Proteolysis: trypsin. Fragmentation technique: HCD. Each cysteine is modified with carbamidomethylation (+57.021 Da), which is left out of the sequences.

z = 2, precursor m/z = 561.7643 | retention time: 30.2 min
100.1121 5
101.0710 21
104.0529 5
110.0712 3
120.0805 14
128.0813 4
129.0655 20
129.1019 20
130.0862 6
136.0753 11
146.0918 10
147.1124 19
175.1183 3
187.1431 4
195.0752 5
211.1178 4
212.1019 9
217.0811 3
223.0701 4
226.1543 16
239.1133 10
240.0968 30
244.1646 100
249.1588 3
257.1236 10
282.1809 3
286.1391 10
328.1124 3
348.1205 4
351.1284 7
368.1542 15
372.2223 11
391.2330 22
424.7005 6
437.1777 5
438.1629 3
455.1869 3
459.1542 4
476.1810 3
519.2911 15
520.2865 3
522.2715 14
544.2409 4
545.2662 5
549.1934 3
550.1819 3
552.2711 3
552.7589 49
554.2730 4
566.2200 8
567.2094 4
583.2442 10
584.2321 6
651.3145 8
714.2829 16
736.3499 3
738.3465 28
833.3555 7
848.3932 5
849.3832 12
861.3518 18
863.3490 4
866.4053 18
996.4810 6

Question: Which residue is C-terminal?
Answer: Lysine (K).

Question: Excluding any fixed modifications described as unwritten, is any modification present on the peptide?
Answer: No, there is none to report.

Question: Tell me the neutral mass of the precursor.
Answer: A neutral mass of 1121.514 Da follows from (m/z − 1.00728) × 2.

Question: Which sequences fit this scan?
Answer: QQQSEMFPK
Confidence: near certain, 99%

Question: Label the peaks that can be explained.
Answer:
m/z 101.0710: a1
m/z 104.0529: imm M
m/z 120.0805: imm F
m/z 129.1019: y1-H2O
m/z 130.0862: y1-NH3
m/z 147.1124: y1
m/z 217.0811: SE internal
m/z 226.1543: y2-H2O
m/z 239.1133: b2-H2O
m/z 240.0968: b2-NH3
m/z 244.1646: y2
m/z 257.1236: b2
m/z 348.1205: SEM internal
m/z 368.1542: b3-NH3
m/z 391.2330: y3
m/z 424.7005: y7-H2O^2
m/z 455.1869: b4-NH3
m/z 476.1810: QSEM internal
m/z 522.2715: y4
m/z 552.7589: p-H2O^2
m/z 583.2442: b5-H2O
m/z 584.2321: b5-NH3
m/z 651.3145: y5
m/z 714.2829: b6-H2O
m/z 738.3465: y6
m/z 848.3932: y7-H2O
m/z 849.3832: y7-NH3
m/z 861.3518: b7-H2O
m/z 866.4053: y7

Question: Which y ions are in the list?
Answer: y1, y2, y3, y4, y5, y6 and y7.

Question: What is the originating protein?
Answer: Zinc finger protein 217 (ZNF217, O75362), residues 836 to 844.

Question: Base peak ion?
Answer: At m/z 244.1646 the ion is y2, which denotes the last 2 residues (PK), charge 1+.

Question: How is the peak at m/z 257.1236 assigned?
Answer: At m/z 257.1236 the ion is b2, which denotes the first 2 residues (QQ), charge 1+.